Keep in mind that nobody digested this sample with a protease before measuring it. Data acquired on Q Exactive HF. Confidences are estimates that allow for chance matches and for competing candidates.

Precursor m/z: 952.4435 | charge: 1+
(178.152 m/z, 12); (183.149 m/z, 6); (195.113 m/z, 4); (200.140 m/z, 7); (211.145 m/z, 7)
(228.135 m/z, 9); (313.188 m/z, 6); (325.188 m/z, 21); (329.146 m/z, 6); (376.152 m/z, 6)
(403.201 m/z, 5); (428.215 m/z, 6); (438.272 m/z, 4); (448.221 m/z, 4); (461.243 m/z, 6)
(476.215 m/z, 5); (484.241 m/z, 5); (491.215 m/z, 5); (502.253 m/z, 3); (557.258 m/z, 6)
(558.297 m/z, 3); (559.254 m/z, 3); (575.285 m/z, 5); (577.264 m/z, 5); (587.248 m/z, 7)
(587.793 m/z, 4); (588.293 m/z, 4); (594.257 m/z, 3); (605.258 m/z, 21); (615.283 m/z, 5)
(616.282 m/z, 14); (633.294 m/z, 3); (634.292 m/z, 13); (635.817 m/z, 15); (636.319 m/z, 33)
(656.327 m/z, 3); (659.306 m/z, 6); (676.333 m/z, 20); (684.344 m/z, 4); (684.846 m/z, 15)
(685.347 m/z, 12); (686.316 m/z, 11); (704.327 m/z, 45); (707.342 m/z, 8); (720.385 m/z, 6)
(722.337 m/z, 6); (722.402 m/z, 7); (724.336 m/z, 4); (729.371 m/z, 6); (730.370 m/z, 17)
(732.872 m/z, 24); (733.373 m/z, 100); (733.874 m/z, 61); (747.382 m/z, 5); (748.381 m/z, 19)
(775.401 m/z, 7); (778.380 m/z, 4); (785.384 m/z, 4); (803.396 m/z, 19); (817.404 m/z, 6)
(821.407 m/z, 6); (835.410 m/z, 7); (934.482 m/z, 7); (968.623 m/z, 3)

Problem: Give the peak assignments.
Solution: 491.215 b4, 559.254 y6-H2O, 577.264 y6, 587.248 b6-H2O, 605.258 b6, 676.333 a7, 686.316 b7-H2O, 704.327 b7, 724.336 y7, 775.401 a8, 785.384 b8-H2O, 803.396 b8

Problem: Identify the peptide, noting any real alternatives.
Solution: VEFDGGVVM
Conf.: firm

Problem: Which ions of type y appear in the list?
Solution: y6 and y7.

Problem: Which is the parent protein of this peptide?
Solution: Proteasome subunit beta type-9 (PSMB9, P28065), residues 26 to 34.